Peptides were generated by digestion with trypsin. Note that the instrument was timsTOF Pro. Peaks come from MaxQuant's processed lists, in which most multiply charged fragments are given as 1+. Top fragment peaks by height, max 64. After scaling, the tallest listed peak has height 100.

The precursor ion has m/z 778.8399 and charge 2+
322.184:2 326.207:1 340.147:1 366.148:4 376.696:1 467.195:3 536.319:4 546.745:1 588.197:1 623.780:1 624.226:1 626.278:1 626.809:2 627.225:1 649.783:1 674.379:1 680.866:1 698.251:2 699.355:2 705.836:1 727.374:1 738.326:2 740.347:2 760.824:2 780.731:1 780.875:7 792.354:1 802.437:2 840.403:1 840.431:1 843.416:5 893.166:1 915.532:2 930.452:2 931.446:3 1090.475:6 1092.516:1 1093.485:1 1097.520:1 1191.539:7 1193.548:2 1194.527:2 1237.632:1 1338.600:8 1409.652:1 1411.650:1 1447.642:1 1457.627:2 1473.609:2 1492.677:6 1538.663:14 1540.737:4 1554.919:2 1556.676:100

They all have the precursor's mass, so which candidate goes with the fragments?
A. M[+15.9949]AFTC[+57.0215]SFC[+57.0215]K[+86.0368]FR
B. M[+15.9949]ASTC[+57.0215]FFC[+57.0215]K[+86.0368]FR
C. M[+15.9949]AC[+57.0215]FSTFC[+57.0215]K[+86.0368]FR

A: M[+15.9949]AFTC[+57.0215]SFC[+57.0215]K[+86.0368]FR. Count the b and y ions that match: 11 for A, 6 for B and 5 for C.

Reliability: highly likely, 90%
Explained peaks:
322.18 y2
366.15 b3
467.20 b4
536.32 y3
627.23 b5
843.42 y5
930.45 y6
1090.48 y7
1191.54 y8
1338.60 y9
1409.65 y10
1556.68 prec